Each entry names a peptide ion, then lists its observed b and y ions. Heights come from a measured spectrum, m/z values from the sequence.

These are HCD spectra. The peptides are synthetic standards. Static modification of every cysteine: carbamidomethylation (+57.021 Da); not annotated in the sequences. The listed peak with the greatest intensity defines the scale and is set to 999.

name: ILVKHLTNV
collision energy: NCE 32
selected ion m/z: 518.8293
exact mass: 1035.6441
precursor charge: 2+
MZ;intensity;assignment
118.086;143;y1
227.175;821;b2
232.129;339;y2
326.244;94;b3
333.177;76;y3
352.745;47;b6^2
356.211;43;y6^2
403.268;104;b7^2
405.745;154;y7^2
454.339;38;b4
460.290;216;b8^2
462.287;418;y8^2
583.320;332;y5
591.398;260;b5
704.482;253;b6
711.415;526;y6
805.529;256;b7
810.483;999;y7
919.572;47;b8
923.567;335;y8
$$$$

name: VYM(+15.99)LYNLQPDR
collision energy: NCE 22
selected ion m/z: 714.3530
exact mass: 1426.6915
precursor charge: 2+
MZ;intensity;assignment
175.119;56;y1
263.139;126;b2
290.146;21;y2
387.199;999;y3
410.174;429;b3
515.257;370;y4
523.258;185;b4
583.287;322;y9^2
628.341;152;y5
664.819;167;y10^2
686.322;137;b5
742.384;383;y6
800.365;65;b6
905.448;415;y7
913.449;173;b7
1018.532;368;y8
1041.507;194;b8
1165.567;186;y9
1253.587;4;b10
1328.630;6;y10
$$$$

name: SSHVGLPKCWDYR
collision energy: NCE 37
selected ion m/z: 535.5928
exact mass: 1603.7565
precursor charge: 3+
MZ;intensity;assignment
175.071;22;b2
175.119;148;y1
312.130;305;b3
338.182;999;y2
400.163;20;y5^2
411.199;75;b4
453.209;128;y3
464.211;40;y6^2
468.220;205;b5
512.737;226;y7^2
569.279;11;y8^2
581.304;170;b6
597.790;43;y9^2
639.289;228;y4
647.324;37;y10^2
715.854;13;y11^2
799.319;514;y5
927.414;116;y6
1024.467;146;y7
1194.572;34;y9
$$$$

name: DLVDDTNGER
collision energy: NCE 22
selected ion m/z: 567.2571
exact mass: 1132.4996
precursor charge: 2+
MZ;intensity;assignment
175.119;16;y1
229.118;722;b2
328.187;257;b3
361.183;31;y3
443.214;51;b4
453.202;382;y8^2
475.226;49;y4
509.744;17;y9^2
576.274;105;y5
659.288;14;b6
691.301;210;y6
806.328;999;y7
905.396;579;y8
$$$$

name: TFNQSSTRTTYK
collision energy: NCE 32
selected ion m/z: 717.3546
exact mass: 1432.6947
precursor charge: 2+
MZ;intensity;assignment
147.113;390;y1
249.123;519;b2
310.176;287;y2
363.166;188;b3
411.224;107;y3
491.225;102;b4
536.275;118;y9^2
593.297;619;y10^2
666.831;262;y11^2
668.373;121;y5
769.420;115;y6
856.452;364;y7
922.438;69;b8
943.484;999;y8
1023.485;92;b9
1071.543;520;y9
1124.533;172;b10
1185.586;686;y10
1287.596;169;b11
$$$$

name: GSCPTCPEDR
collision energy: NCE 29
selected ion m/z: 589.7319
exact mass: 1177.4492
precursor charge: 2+
MZ;intensity;assignment
145.061;15;b2
175.119;51;y1
290.146;39;y2
305.091;79;b3
338.640;7;y5^2
389.163;10;y6^2
402.144;3;b4
419.188;7;y3
437.690;320;y7^2
503.192;4;b5
516.241;216;y4
517.705;345;y8^2
663.223;12;b6
676.272;106;y5
777.320;97;y6
874.372;999;y7
1034.403;22;y8
$$$$

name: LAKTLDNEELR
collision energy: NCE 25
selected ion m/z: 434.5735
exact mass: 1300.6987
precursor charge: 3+
MZ;intensity;assignment
175.119;145;y1
185.128;177;b2
264.181;3;b5^2
273.648;6;y4^2
288.203;420;y2
313.223;20;b3
321.695;70;b6^2
330.669;32;y5^2
378.716;31;b7^2
388.183;7;y6^2
414.271;49;b4
417.246;597;y3
443.237;36;b8^2
495.249;9;y8^2
507.759;2;b9^2
527.355;47;b5
546.288;362;y4
559.296;584;y9^2
564.301;8;b10^2
594.815;999;y10^2
642.382;153;b6
660.331;217;y5
756.425;51;b7
775.358;94;y6
885.468;13;b8
888.442;66;y7
989.490;186;y8
1014.510;9;b9
$$$$

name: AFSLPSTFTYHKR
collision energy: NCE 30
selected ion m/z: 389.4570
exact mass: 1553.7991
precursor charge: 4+
MZ;intensity;assignment
175.119;999;y1
219.113;419;b2
220.640;112;y3^2
284.489;59;y6^3
302.172;157;y4^2
303.214;187;y2
306.145;310;b3
352.696;360;y5^2
379.533;174;y9^3
426.230;340;y6^2
440.273;364;y3
476.754;165;y7^2
520.270;247;y8^2
568.796;83;y9^2
603.336;534;y4
704.384;637;y5
851.452;280;y6
952.500;103;y7
$$$$

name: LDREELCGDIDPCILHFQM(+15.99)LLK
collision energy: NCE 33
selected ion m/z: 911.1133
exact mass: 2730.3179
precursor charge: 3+
MZ;intensity;assignment
147.113;318;y1
229.118;85;b2
260.197;161;y2
466.755;66;y7^2
523.297;102;y8^2
544.737;163;b9^2
643.305;75;b5
708.381;450;y11^2
756.389;191;b6
916.419;96;b7
932.502;223;y7
968.948;65;b16^2
973.441;68;b8
1042.482;87;b17^2
1045.586;152;y8
1088.468;629;b9
1106.512;73;b18^2
1201.552;181;b10
1316.579;999;b11
$$$$

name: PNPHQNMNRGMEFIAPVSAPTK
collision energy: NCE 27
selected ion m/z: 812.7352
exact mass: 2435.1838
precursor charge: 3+
MZ;intensity;assignment
147.113;224;y1
212.103;476;b2
345.213;458;y3
416.250;103;y4
699.404;295;y7
703.806;167;b12^2
770.441;240;y8
777.340;178;b13^2
833.883;139;b14^2
869.401;431;b15^2
931.966;255;y17^2
995.995;509;y18^2
1030.593;106;y10
1064.525;125;y19^2
1113.051;999;y20^2
1170.073;145;y21^2
$$$$

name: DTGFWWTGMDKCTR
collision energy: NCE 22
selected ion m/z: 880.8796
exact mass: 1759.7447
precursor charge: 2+
MZ;intensity;assignment
175.119;53;y1
217.082;25;b2
274.103;76;b3
276.167;40;y2
421.172;256;b4
436.197;124;y3
564.292;271;y4
577.758;110;y9^2
607.251;338;b5
670.797;573;y10^2
679.319;96;y5
744.332;148;y11^2
772.842;377;y12^2
793.330;208;b6
810.360;73;y6
823.366;999;y13^2
867.381;523;y7
894.378;110;b7
951.400;49;b8
968.429;614;y8
1082.440;40;b9
1154.508;525;y9
1197.467;87;b10
1325.562;27;b11
1340.587;219;y10
1586.640;44;b13
$$$$

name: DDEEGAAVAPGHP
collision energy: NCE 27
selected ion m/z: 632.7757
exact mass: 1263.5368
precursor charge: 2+
MZ;intensity;assignment
116.071;22;y1
231.061;279;b2
253.130;67;y2
310.151;49;y3
360.104;326;b3
407.204;999;y4
453.227;7;y10^2
478.241;844;y5
489.146;142;b4
517.749;17;y11^2
546.168;75;b5
575.244;4;b12^2
575.262;4;y12^2
577.309;387;y6
617.205;184;b6
648.346;514;y7
688.242;251;b7
719.383;132;y8
776.405;458;y9
787.310;113;b8
858.348;50;b9
905.448;144;y10
1034.490;19;y11
1149.481;5;b12
$$$$

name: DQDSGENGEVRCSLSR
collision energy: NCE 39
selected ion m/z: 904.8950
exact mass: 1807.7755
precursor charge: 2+
MZ;intensity;assignment
175.119;639;y1
244.093;473;b2
262.151;158;y2
359.120;237;b3
462.267;160;y4
532.269;143;y9^2
589.291;219;y10^2
622.298;368;y5
725.839;999;y13^2
783.352;89;y14^2
847.382;414;y15^2
$$$$